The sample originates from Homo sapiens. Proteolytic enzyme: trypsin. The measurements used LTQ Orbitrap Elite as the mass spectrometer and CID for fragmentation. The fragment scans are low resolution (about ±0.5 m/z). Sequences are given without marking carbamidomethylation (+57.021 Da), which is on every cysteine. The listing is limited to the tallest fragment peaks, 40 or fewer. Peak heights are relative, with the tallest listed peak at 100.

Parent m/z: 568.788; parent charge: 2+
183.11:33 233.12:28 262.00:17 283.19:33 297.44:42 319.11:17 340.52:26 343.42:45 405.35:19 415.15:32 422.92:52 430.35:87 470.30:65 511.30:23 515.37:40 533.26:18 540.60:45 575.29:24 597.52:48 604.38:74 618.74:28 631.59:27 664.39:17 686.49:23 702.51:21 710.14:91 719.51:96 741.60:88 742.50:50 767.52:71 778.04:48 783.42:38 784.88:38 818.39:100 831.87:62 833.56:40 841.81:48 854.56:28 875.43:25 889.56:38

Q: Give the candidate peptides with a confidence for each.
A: GPQLHADVGDK, 90%

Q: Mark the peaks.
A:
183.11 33 n/a
233.12 28 n/a
262.00 17 y2
283.19 33 b3
297.44 42 n/a
319.11 17 y3
340.52 26 n/a
343.42 45 n/a
405.35 19 n/a
415.15 32 n/a
422.92 52 n/a
430.35 87 n/a
470.30 65 n/a
511.30 23 n/a
515.37 40 n/a
533.26 18 y5 or b5
540.60 45 y10(2+)
575.29 24 n/a
597.52 48 n/a
604.38 74 y6
618.74 28 n/a
631.59 27 n/a
664.39 17 n/a
686.49 23 n/a
702.51 21 b7-NH3
710.14 91 n/a
719.51 96 b7
741.60 88 y7
742.50 50 y7+i
767.52 71 n/a
778.04 48 n/a
783.42 38 n/a
784.88 38 n/a
818.39 100 b8
831.87 62 n/a
833.56 40 n/a
841.81 48 n/a
854.56 28 y8
875.43 25 b9
889.56 38 n/a

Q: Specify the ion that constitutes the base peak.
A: Assignment for m/z 818.39: b8, i.e. the first 8 residues (GPQLHADV), charge 1+.

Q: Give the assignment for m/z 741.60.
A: At m/z 741.60 the ion is y7, which denotes the last 7 residues (HADVGDK), charge 1+.

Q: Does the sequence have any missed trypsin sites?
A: Missed sites: 0.